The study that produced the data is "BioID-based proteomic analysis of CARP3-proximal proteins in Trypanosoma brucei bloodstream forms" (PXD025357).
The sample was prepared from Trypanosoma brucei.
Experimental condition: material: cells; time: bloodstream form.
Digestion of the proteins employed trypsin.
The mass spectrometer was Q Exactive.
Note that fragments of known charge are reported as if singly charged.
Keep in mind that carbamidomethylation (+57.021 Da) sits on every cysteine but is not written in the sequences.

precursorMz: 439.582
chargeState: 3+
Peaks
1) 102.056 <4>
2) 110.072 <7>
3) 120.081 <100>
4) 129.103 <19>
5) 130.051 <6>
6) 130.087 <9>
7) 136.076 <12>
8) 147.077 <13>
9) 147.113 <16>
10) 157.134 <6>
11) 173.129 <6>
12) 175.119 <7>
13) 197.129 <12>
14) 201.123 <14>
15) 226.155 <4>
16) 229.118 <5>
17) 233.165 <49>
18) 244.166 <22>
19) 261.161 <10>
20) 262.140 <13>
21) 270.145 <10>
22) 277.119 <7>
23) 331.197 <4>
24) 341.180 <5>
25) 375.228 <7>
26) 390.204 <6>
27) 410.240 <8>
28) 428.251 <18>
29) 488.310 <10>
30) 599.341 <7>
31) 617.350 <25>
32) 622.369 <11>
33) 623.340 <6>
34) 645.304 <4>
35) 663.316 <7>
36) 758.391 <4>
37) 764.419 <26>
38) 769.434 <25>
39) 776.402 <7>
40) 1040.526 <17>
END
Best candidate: FLSSLFGPHALK - 0.90
Calculated monoisotopic mass: 1315.7289 Da
Share of listed intensity explained: 48%
From protein: Uncharacterized protein (Tb07.10C21.290, Q582I5)
Taxon: Trypanosoma brucei
Residues whose order the peaks leave open: F1-L2, S3-L5, G7-L11
Fragment annotation: imm. H at 110.072 | imm. F at 120.081 | y1-H2O at 129.103 | y1-NH3 at 130.087 | y1 at 147.113 | int(LS-CO) at 173.129 | int(LS) at 201.123 | a2 at 233.165 | b2 at 261.161 | y6 at 622.369 | y7 at 769.434